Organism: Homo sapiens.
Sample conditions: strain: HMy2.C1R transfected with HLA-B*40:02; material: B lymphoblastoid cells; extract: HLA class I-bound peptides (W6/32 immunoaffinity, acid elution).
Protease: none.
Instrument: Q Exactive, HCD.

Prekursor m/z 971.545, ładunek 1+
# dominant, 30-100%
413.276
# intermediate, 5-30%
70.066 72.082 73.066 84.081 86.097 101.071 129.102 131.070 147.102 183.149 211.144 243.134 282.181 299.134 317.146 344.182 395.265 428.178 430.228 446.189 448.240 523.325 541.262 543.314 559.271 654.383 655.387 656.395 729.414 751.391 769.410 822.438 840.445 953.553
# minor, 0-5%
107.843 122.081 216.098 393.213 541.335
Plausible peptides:
  IETSQPLAL 0.99
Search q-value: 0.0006; From protein: Zinc finger protein 526 (ZNF526, Q8TF50); Taxon: Homo sapiens; Precursor neutral mass: 970.538 Da; Order taken from the database: I1-E2, P6-L7
Fragment annotation: 413.276 y4 | 211.144 internal PL | 559.271 b5 | 282.181 internal PLA | 86.097 Imm-L/I | 541.262 b5-18 | 243.134 b2 | 317.146 internal TSQ | 840.445 b8 | 344.182 b3 | 70.066 Imm-P | 183.149 internal PL-28 | 101.071 Imm-Q | 769.410 b7 | 446.189 internal ETSQ | 822.438 b8-18 | 751.391 b7-18 | 299.134 internal TSQ-18 | 729.414 y7 | 395.265 y4-18 | 216.098 internal SQ | 541.335 y5